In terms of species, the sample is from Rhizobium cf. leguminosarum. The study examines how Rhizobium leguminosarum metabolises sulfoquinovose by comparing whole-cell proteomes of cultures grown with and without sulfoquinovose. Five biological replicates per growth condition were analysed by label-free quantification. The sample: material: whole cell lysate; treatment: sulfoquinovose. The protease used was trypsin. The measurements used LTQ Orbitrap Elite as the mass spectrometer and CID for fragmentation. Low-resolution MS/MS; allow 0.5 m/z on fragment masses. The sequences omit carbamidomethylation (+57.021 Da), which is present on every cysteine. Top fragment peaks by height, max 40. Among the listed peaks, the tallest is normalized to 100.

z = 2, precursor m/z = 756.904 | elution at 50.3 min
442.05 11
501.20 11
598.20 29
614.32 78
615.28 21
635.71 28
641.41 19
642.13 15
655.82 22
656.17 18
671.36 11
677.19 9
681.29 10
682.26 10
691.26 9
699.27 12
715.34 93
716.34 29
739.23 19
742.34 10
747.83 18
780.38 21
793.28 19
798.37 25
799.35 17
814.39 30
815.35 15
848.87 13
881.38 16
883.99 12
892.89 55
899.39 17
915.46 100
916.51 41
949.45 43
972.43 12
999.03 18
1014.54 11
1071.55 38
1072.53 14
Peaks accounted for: 614.32 y5, 715.34 y6 +T, 814.39 y7 +V, 915.46 y8 +T, 1014.54 y9 +V, 1071.55 y10 +G, 442.05 b4, 598.20 b6 +GV, 699.27 b7 +T, 798.37 b8 +V, 899.39 b9 +T, 681.29 b7-H2O, 780.38 b8-H2O, 881.38 b9-H2O, 671.36 a7, 747.83 p-H2O^2, 615.28 y5 isotope, 716.34 y6 isotope, 799.35 b8 isotope, 815.35 y7 isotope, 916.51 y8 isotope, 1072.53 y10 isotope
What it could be:
1. LEAQGVTVTPDNLR: 0.99
Elemental formula: C64H109N19O23 | Matched intensity: 66% | Bonds covered: 6 of 13 | Measured neutral mass: 1511.793 Da | Order not fixed by the main ion series: L1-Q4, P10-R14